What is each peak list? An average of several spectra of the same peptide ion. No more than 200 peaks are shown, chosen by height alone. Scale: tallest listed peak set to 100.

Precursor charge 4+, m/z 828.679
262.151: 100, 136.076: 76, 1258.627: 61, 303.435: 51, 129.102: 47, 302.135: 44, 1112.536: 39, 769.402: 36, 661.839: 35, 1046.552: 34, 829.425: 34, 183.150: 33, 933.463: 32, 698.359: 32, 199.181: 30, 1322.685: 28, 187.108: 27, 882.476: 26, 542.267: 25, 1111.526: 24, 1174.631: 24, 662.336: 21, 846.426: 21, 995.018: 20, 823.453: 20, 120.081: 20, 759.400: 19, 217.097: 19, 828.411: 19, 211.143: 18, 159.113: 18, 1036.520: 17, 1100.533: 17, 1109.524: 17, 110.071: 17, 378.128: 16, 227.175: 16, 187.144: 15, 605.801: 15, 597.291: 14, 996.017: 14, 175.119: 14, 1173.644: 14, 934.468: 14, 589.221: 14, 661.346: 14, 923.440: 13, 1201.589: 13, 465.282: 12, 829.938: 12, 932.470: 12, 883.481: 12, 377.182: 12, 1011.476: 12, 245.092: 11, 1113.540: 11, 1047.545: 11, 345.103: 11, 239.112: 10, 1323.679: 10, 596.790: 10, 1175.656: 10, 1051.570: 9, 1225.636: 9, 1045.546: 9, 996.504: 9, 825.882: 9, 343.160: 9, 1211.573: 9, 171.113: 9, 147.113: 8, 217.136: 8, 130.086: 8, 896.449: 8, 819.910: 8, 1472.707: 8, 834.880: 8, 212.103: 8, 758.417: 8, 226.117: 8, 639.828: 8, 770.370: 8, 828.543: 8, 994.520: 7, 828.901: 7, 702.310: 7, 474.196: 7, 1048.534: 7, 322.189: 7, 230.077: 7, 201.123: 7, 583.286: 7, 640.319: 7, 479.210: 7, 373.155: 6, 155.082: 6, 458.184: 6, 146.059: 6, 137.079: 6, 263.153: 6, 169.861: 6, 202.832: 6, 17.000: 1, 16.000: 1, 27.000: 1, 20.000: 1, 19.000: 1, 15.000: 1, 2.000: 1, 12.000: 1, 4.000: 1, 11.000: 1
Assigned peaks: 110.071 = immonium H | 120.081 = immonium F | 175.119 = y1 | 199.181 = a2 | 227.175 = b2 | 262.151 = y2 | 263.153 = y2 M+1 | 343.160 = LDN internal | 345.103 = DND internal | 377.182 = y3 | 458.184 = LDND internal | 465.282 = b4 | 474.196 = PNFN[+0.9840] internal | 596.790 = b11-H2O²⁺ | 597.291 = b11-NH3²⁺ | 605.801 = b11²⁺ | 759.400 = y7 | 823.453 = b7 | 825.882 = b15-NH3²⁺ | 846.426 = y8 | 933.463 = y9 | 934.468 = y9 M+1 | 995.018 = y18²⁺ | 1046.552 = y10 | 1047.545 = y10 M+1 | 1048.534 = y10 M+2 | 1051.570 = y19²⁺ | 1109.524 = b10 | 1174.631 = y11
Proposed peptide: IITHPNFN[+0.9840]GNTLDNDIMLIKLSSPATLN[+0.9840]SR - 50% / IITHPNFNGN[+0.9840]TLDNDIMLIKLSSPATLN[+0.9840]SR - 40%
Too few site-determining ions to place the modification firmly.

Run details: The sample analysed here came from Escherichia coli. Precursors were fragmented using HCD.